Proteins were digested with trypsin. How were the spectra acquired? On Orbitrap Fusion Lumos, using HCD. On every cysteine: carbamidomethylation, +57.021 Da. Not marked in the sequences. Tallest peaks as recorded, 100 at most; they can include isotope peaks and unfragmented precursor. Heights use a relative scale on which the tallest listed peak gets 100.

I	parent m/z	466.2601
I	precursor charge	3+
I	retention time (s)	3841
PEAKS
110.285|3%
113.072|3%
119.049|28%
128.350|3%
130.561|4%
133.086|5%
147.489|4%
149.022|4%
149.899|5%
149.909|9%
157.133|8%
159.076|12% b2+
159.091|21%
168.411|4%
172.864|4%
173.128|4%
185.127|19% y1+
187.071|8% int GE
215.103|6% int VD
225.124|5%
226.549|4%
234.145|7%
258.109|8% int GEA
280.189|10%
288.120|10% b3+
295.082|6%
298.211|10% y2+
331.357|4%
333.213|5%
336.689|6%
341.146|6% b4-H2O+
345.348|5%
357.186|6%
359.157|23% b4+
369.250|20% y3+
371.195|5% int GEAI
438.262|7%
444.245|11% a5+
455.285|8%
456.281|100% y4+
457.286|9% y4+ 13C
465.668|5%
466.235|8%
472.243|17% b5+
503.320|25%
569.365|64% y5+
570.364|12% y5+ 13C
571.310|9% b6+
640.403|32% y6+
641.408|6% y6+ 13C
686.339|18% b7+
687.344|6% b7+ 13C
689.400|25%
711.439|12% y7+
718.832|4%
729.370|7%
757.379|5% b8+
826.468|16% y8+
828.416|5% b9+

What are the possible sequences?
TGEAIVDAALSALR(+10.01)
Confidence: 99%

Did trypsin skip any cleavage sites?
No missed sites.

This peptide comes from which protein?
Protein disulfide-isomerase A6 (PDIA6, Q15084), residues 119 to 132.